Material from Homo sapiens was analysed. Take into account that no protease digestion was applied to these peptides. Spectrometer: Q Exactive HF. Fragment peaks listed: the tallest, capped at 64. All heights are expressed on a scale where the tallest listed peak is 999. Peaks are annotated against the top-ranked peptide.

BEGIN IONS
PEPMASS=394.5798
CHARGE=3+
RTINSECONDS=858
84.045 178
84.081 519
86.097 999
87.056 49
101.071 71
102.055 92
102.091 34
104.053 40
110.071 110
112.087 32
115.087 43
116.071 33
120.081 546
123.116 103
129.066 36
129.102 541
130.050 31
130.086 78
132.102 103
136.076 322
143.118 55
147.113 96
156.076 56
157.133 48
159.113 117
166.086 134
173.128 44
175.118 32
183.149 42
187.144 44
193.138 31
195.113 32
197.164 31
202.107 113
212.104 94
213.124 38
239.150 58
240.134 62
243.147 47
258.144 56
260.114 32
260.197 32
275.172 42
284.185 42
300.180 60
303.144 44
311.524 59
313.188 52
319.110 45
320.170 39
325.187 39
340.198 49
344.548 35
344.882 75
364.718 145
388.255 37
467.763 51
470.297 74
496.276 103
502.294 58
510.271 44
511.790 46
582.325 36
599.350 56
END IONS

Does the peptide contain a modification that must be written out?
Nope.

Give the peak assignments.
147.113 (y_1), 275.172 (y_2), 388.255 (y_3), 502.294 (y_4), 599.350 (y_5), 300.180 (y_5 2+), 470.297 (b_4), 129.102 (y_1-H2O), 130.086 (y_1-NH3), 258.144 (y_2-NH3), 582.325 (y_5-NH3), 325.187 (internal-LPN), 84.045 (immonium E-H2O), 84.081 (immonium K-NH3), 86.097 (immonium L/I), 87.056 (immonium N), 101.071 (immonium Q), 102.055 (immonium E)

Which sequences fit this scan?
{"KVIELPNIQK": "near certain"}

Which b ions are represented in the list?
b4.

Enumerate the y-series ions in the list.
y1, y2, y3, y4 and y5.